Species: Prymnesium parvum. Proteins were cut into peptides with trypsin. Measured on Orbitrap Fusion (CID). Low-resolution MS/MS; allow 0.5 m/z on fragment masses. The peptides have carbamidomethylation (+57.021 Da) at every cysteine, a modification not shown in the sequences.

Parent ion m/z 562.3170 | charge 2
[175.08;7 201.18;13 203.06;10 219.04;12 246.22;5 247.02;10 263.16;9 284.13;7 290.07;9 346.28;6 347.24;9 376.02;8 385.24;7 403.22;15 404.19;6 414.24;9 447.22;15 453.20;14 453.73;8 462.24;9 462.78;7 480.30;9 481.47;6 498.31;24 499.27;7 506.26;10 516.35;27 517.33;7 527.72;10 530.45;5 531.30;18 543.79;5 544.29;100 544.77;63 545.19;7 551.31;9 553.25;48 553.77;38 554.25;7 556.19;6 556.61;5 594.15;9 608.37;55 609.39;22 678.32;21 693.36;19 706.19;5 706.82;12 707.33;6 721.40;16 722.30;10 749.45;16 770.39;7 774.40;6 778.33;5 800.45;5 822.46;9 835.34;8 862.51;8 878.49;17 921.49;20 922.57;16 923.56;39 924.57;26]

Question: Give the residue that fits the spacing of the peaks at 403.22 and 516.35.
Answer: The residue mass of leucine or isoleucine (L/I) is 113.08, which matches the gap of 113.13.

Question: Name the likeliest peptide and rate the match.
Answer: VTTTIGFGSLK 99%

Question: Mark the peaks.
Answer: 347.24: y3, 551.31: y5, 608.37: y6, 721.40: y7, 822.46: y8, 923.56: y9, 201.18: b2, 403.22: b4, 516.35: b5, 284.13: b3-H2O, 385.24: b4-H2O, 498.31: b5-H2O, 749.45: a8, 553.25: prec-H2O²⁺, 499.27: b5-H2O+i, 517.33: b5+i, 609.39: y6+i, 924.57: y9+i

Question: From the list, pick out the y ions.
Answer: y3, y5, y6, y7, y8 and y9.

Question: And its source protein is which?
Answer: transketolase (AB1Y20_017013, A0AB34IB24), residues 300 to 310.